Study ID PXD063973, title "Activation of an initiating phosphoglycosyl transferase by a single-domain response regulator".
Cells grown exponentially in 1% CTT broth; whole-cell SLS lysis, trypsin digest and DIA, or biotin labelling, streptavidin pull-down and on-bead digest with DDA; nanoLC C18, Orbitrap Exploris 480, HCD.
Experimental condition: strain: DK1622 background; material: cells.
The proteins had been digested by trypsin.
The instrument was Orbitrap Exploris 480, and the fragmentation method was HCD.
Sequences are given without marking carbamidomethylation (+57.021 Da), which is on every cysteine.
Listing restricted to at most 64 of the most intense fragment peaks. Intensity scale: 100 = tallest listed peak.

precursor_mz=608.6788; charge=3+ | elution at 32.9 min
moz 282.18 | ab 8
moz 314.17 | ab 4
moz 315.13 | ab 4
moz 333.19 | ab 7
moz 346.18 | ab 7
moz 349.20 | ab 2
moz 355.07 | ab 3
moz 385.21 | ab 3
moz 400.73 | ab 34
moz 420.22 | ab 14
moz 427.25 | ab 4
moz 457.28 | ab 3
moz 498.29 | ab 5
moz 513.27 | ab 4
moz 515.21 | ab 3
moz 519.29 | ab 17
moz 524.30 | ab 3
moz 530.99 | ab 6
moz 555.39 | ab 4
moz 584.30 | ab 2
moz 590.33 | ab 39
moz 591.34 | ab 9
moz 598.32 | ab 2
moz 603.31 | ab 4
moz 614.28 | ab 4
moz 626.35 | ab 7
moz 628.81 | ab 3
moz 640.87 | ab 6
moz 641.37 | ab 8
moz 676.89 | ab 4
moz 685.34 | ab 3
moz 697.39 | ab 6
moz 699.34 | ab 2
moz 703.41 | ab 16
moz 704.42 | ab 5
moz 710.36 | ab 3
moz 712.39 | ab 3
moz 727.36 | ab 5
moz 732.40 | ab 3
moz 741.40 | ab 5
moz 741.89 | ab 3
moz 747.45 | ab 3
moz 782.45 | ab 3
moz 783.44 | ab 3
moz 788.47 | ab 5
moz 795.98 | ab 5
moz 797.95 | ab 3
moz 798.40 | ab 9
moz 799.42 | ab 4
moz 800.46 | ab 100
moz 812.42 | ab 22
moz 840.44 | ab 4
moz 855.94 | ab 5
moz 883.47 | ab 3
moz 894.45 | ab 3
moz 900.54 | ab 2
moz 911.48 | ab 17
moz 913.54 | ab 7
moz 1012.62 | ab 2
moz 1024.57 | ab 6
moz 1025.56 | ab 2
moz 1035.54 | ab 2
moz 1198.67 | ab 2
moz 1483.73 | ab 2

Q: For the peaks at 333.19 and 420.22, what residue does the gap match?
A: The step is 87.03; serine (S) has residue mass 87.03 and matches it.

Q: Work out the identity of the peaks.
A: 333.19 (y3+), 420.22 (y4+), 519.29 (y5+), 590.33 (y6+), 703.41 (y7+), 800.46 (y8+), 400.73 (y8++), 913.54 (y9+), 457.28 (y9++), 1012.62 (y10+), 1198.67 (y12+), 427.25 (b4+), 498.29 (b5+), 626.35 (b6+), 697.39 (b7+), 812.42 (b8+), 911.48 (b9+), 1024.57 (b10+), 782.45 (y8-H2O+), 783.44 (y8-NH3+), 894.45 (b9-NH3+), 282.18 (int(PLA)), 314.17 (int(AIE)), 315.13 (int(QAD)), 385.21 (int(AIEA))

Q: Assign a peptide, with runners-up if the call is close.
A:
1. LAIEAQADVLPLAVSGTR: 99%

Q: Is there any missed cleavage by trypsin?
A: No, none.

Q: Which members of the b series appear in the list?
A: b4, b5, b6, b7, b8, b9 and b10.